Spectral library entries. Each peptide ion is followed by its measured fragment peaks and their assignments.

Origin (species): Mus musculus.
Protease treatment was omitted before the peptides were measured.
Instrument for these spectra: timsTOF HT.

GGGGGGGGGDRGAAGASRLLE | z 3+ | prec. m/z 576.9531
223.129 214
234.122 123
275.105 120
307.655 115
319.151 149
329.160 185
395.176 125
421.714 154
436.696 137
439.265 158
453.266 146
454.264 148
475.908 122
482.250 123
486.573 261
494.065 117
494.076 208
495.797 232
497.177 134
500.202 119
507.267 135
509.806 155
530.293 154
530.307 117
531.193 149
531.281 122
532.935 610
539.271 149
547.254 132
547.263 218
548.034 188
550.282 132
550.330 181
551.304 120
553.617 231
557.947 145 y20+++
559.280 124
566.045 205
567.226 124
570.946 314 prec-H2O+++
570.953 139
571.316 151
572.285 165
572.304 196
585.926 160
592.342 220
600.492 166
606.306 138
606.819 121
613.213 199
617.361 410 y5
620.620 172
621.153 205
628.346 139
629.065 235
636.834 133 y13++
636.845 186
637.339 196 y13++ M+1
651.401 157
653.624 191
665.346 192 y14++
665.364 118
666.361 229
669.457 119
670.639 151
677.362 129
679.381 117
684.860 124 y15-H2O++
693.861 894 y15++
693.873 141
697.904 136
698.368 132
706.360 134
718.166 193
721.356 116
722.357 157
722.373 923 y16++
722.392 171
722.861 165
734.880 148
742.385 257
745.413 146 y7
749.367 125
750.874 999 y17++
751.360 165
763.419 177
764.434 138
767.320 117 b11-H2O
778.220 119
779.384 210 y18++
779.401 280
779.887 254 y18++ M+1
794.223 195
807.904 148 y19++
808.894 157
808.952 136
816.460 356 y8
821.167 138
880.422 170
925.466 124
Estimated confidence: 0.99

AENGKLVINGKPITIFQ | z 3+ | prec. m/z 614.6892
255.112 303
283.137 223
294.141 445 y2
294.149 959
303.121 353
312.194 340 internal PIT
313.198 350
339.243 445
356.706 303 b7++
370.249 547
405.772 517
408.272 340
411.240 285
413.251 374 b8++
425.278 653 internal PITI
459.264 325
472.223 637
478.957 476
479.952 356
500.250 362 b5
508.280 306 y4
515.245 350
554.339 272
554.592 288
561.310 226
564.238 223
566.367 238
594.987 526
595.319 912 b6-H2O
604.329 374 y5-NH3
606.124 433
609.374 241
610.396 235
618.377 408
626.404 374
636.339 396
651.398 727
654.388 365
656.903 510
659.878 402
665.881 377
674.919 272
674.935 405
687.373 303
688.363 244
695.424 229
704.383 421
709.424 247 b14-H2O++
710.422 309
712.402 776 b7
713.392 473
718.399 300
718.414 498 y6
718.423 708
718.433 427
720.281 285
722.458 470
724.439 244
727.919 250
729.470 319
748.425 653
748.954 480
751.074 436
751.974 402
752.961 303
757.944 309
759.372 365
760.968 238
761.471 297
761.479 322
765.961 637 b15-H2O++
766.449 387 b15-NH3++
774.484 303
774.954 430 b15++
775.014 368
775.473 819
782.946 374
792.964 396
797.488 278 a8
804.463 396
812.981 232 y15-NH3++
821.995 288
825.478 999 b8
826.212 238
827.499 322
834.995 393
837.518 306
839.990 383 b16-NH3++
840.493 588 b16-NH3++ M+1
848.478 226
848.489 319 b16++
848.501 680
849.409 266
924.564 257
939.513 241 b9
949.557 294
984.589 269
996.545 390 b10
1017.560 306 y9
1387.819 368
Estimated confidence: 0.99

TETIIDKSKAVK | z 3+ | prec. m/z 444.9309
105.844 95
186.112 528
231.096 311 b2
246.185 437 y2
280.171 415
308.160 636
332.143 372 b3
344.184 519 internal ETI
366.233 454
377.219 471
383.201 389
388.237 605 y7++
412.580 653
412.909 748
436.280 376
459.257 718 internal DKSK
459.264 506
497.263 398
497.287 199
501.325 796 y9++
510.318 234
512.061 91
512.282 614
520.832 714
529.313 523
531.299 489
532.350 415 y5
534.720 190
538.772 540
539.322 359
542.339 169
542.837 886 y10-H2O++
542.846 298
547.812 562
551.842 644 y10++
553.981 242
574.294 467
601.371 303
607.360 540 y11-H2O++
615.754 130
616.369 432 y11++
616.377 999
619.695 225
629.367 350
630.359 445
630.391 134
643.371 666
647.376 272
660.445 372 y6
660.453 424
714.456 324
738.329 532
742.447 658
757.464 160 y7-H2O
775.464 363 y7
776.472 463
777.098 333
836.357 264
838.431 195
839.493 484
854.387 260
881.818 186
888.544 532 y8
888.564 489
890.449 164
890.579 151
905.516 190
928.597 246
956.582 329
958.599 575
1009.515 225
1103.640 290
Estimated confidence: 0.99